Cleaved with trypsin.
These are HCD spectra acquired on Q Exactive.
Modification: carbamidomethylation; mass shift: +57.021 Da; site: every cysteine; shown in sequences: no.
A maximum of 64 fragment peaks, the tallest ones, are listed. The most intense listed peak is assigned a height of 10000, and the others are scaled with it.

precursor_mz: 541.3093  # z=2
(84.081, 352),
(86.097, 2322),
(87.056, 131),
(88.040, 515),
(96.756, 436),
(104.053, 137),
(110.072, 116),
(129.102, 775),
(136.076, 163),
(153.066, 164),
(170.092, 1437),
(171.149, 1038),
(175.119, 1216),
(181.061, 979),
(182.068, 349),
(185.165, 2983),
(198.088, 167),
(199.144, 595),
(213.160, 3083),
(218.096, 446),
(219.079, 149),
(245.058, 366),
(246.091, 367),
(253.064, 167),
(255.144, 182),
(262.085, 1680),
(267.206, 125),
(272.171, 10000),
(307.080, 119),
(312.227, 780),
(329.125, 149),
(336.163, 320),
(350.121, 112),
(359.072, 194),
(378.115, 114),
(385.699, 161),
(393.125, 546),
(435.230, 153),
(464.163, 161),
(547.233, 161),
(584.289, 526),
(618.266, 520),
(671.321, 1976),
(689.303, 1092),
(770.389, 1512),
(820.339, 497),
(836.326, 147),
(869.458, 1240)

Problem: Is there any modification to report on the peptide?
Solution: No, there is none to report.

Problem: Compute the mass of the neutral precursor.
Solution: 1080.604 Da, found by subtracting 1.00728 from the m/z and multiplying the difference by 2.

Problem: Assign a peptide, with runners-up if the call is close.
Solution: IVVVSSNAHR
Match confidence: high
Next best: none

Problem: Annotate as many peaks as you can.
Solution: [(86.097, "L/I immonium"), (87.056, "N immonium"), (110.072, "H immonium"), (171.149, "internal VV-CO"), (175.119, "y1"), (185.165, "a2"), (199.144, "internal VV"), (213.160, "b2"), (312.227, "b3"), (336.163, "y6++"), (385.699, "y7++"), (435.230, "y8++"), (584.289, "y5"), (671.321, "y6"), (770.389, "y7"), (869.458, "y8")]
Looks chimeric with: NM(ox)MAACDPR/2 at m/z 541.21, with b2 262.085, y2 272.171, b3 393.125, b4 464.163, y5 618.266, y6 689.303, y7 820.339